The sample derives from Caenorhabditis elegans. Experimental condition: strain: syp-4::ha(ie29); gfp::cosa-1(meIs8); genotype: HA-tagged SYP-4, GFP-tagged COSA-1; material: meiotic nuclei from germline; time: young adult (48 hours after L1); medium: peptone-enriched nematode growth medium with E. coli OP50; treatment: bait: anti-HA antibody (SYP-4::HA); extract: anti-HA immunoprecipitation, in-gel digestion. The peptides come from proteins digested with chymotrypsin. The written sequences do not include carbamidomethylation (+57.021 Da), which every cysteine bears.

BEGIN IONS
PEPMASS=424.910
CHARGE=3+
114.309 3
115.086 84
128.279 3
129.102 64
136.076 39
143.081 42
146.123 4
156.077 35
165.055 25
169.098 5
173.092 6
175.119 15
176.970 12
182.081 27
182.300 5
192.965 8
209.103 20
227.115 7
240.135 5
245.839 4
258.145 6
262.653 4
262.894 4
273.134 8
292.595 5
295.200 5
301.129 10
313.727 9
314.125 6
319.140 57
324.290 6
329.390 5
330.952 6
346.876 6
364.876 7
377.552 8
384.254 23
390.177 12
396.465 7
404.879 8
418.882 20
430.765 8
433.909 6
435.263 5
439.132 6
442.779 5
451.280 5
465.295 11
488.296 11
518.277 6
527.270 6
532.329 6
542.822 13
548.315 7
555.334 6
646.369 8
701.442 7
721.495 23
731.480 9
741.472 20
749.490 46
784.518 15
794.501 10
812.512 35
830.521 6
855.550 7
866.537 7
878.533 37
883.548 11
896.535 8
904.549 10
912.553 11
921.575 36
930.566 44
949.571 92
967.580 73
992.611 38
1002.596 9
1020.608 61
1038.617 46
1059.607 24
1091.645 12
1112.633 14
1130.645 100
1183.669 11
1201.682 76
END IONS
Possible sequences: {"AAAEKRKKAHY": "99%"}
Modified residues: none
Formula: C56H93N19O15
Intensity explained: 37%
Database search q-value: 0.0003
Stretches of unproven order: K5-R6
Ion assignments: [(182.08, "y1"), (319.14, "y2"), (390.18, "y3"), (518.28, "y4"), (646.37, "y5"), (930.57, "y7"), (1059.61, "y8"), (1130.65, "y9"), (377.55, "y9+++"), (1201.68, "y10"), (143.08, "b2"), (883.55, "b8"), (1091.65, "b10"), (301.13, "y2-H2O"), (1112.63, "y9-H2O"), (1183.67, "y10-H2O"), (115.09, "a2"), (855.55, "a8"), (465.30, "internal KKAH"), (136.08, "Y immonium")]